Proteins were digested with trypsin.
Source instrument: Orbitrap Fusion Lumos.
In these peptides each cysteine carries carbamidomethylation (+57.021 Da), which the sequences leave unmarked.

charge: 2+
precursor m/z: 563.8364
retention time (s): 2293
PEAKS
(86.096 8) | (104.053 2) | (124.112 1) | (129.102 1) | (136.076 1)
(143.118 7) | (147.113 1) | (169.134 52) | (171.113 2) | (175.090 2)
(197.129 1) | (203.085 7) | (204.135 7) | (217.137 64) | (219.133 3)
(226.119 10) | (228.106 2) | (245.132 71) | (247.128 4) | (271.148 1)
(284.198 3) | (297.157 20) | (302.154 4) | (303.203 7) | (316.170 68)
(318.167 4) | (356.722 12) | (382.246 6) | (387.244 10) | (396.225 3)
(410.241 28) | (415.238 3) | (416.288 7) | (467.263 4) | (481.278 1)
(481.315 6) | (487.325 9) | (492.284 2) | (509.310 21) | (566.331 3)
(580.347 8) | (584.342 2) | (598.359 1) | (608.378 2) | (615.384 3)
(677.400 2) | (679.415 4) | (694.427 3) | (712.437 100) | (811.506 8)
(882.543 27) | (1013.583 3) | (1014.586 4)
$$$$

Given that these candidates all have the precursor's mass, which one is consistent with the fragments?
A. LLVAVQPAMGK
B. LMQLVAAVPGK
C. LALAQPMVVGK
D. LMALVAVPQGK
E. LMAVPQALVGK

Answer: E
The b and y ions that match come to 4 for A, 5 for B, 5 for C, 7 for D and 14 for E.

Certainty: confident
What each peak is: 147.113 = y1 +K, 204.135 = y2 +G, 303.203 = y3 +V, 416.288 = y4 +L, 487.325 = y5 +A, 615.384 = y6 +Q, 712.437 = y7 +P, 356.722 = y7^2, 811.506 = y8 +V, 882.543 = y9 +A, 1013.583 = y10 +M, 245.132 = b2 +LM, 316.170 = b3 +A, 415.238 = b4 +V, 129.102 = y1-18, 598.359 = y6-17, 217.137 = a2, 387.244 = a4, 143.118 = internal AV-28, 169.134 = internal VP-28, 171.113 = internal AV, 175.090 = internal MA-28, 197.129 = internal VP, 203.085 = internal MA, 226.119 = internal PQ, 284.198 = internal ALV, 297.157 = internal PQA, 302.154 = internal MAV, 396.225 = internal AVPQ, 410.241 = internal PQAL, 509.310 = internal PQALV, 566.331 = internal PQALVG, 86.096 = imm L/I, 104.053 = imm M, 1014.586 = y10+i